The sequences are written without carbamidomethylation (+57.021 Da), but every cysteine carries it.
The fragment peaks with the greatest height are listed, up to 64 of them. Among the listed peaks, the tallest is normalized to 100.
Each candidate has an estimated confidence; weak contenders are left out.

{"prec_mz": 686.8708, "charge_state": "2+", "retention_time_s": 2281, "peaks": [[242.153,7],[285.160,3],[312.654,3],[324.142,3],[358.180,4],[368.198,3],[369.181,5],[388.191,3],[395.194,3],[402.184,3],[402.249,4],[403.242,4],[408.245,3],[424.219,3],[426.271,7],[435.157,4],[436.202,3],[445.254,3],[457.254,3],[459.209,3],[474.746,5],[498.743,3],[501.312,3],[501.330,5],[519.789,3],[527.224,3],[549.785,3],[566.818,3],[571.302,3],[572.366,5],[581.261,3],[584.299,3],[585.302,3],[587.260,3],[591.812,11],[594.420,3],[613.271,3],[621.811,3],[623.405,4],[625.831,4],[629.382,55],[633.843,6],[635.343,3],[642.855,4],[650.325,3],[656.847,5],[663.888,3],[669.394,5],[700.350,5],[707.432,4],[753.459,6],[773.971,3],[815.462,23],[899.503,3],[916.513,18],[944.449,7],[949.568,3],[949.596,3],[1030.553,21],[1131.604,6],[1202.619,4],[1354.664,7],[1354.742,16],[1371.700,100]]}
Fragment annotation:
mz,ion
242.153,b3
285.160,AVN internal
402.184,NTW internal
402.249,y3
501.312,y4
572.366,y5
629.382,y6
642.855,y12-NH3^2
815.462,y7
916.513,y8
1030.553,y9
1131.604,y10
Best match: AVATNTWGAVNLR [almost certain]
Backbone bonds with an ion: 8 of 12; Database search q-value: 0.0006; Neutral mass: 1371.727 Da; Specificity: one end was not made by the enzyme; Residues the ladder does not order: A1-A3, N11-R13

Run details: The sample comes from Arabidopsis thaliana. Cleavage enzyme: trypsin. Setup: timsTOF Pro, CID.